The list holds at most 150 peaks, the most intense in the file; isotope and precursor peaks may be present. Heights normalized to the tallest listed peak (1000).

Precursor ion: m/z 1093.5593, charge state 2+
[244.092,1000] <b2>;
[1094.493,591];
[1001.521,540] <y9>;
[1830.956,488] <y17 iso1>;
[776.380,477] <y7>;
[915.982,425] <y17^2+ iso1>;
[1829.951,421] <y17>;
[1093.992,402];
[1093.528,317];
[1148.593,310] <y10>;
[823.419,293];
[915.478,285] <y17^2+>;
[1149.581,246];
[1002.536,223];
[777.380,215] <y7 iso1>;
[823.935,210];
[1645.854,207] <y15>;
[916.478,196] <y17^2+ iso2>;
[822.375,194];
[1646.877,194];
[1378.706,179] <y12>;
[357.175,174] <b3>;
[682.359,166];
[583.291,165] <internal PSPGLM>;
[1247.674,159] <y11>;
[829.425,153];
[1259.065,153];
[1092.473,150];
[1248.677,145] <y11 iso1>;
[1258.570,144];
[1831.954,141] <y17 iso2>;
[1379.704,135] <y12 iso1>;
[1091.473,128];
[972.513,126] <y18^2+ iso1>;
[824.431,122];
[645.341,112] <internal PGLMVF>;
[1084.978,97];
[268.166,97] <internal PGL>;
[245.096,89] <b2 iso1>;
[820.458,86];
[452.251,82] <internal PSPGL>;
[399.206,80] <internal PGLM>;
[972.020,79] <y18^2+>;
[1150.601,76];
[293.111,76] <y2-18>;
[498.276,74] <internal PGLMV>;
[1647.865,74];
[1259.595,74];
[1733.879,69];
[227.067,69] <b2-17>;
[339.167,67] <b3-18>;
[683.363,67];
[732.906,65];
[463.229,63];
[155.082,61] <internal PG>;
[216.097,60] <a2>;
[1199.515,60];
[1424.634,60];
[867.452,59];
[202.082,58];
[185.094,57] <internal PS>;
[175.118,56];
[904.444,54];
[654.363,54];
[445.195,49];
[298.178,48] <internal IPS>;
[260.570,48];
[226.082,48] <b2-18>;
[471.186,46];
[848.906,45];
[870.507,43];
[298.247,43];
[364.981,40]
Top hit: DQIPSPGLMVFPKPPSALEY (prob. 0.90)
PTMs: none; Formula: C102H156N22O29S; Theoretical neutral mass: 2185.1129 Da; Explained intensity: 58%; Neutral mass: 2185.104 Da; Order not fixed by the main ion series: D1-Q2, P4-S5, P6-L8, P12-K13, P14-Y20

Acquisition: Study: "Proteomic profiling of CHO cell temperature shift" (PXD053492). The analysed material came from Cricetulus griseus. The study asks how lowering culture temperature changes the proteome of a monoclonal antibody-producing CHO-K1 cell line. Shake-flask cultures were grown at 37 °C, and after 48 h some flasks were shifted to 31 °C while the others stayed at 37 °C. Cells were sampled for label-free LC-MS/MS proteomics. Conditions of this sample: strain: CHO-K1 (monoclonal antibody producing); material: cells; medium: SFM-II; treatment: temperature shift to 31 °C. Enzyme: trypsin. Instrument and fragmentation method: Orbitrap Eclipse, HCD.